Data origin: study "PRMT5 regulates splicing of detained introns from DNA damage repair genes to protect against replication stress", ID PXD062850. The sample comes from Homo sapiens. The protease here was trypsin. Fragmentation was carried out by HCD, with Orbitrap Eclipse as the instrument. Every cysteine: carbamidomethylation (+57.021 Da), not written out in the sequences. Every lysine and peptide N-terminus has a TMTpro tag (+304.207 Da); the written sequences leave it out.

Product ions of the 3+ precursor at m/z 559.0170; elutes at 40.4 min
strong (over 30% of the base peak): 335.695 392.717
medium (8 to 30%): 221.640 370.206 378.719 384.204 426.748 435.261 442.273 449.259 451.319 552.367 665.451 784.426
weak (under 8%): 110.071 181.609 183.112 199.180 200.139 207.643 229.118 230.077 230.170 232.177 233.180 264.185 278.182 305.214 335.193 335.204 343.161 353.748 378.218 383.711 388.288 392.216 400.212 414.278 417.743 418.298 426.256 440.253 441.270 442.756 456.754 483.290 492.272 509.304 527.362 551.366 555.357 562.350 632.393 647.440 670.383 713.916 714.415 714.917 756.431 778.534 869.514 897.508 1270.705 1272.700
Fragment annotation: y1 = 451.319, y2 = 552.367, y3 = 665.451, y4 = 778.534, b1 = 442.273, b1 2+ = 221.640, b2 = 555.357, b2 2+ = 278.182, b3 = 670.383, b3 2+ = 335.695, b4 = 784.426, b4 2+ = 392.717, b5 = 897.508, b5 2+ = 449.259, y3-H2O = 647.440, b4-H2O 2+ = 383.711, b4-NH3 2+ = 384.204, b5-H2O 2+ = 440.253, a1 = 414.278, a2 = 527.362, a4 = 756.431, a5 = 869.514, int(LD) = 229.118, int(DN) = 230.077, int(LDN) = 343.161, imm H = 110.071, intact tag = 305.214
Peptide call: HLDNLLLTK
Probability: 99%
Also possible: -
Modifications: only the fixed ones
Molecular formula: C64[13C]14H133N15[15N]4O20
Calculated mass: 1674.0325 Da
Backbone bonds with an ion: 8 of 8
Protein's organism: Homo sapiens
Measured neutral mass: 1674.029 Da
Order not fixed by the main ion series: none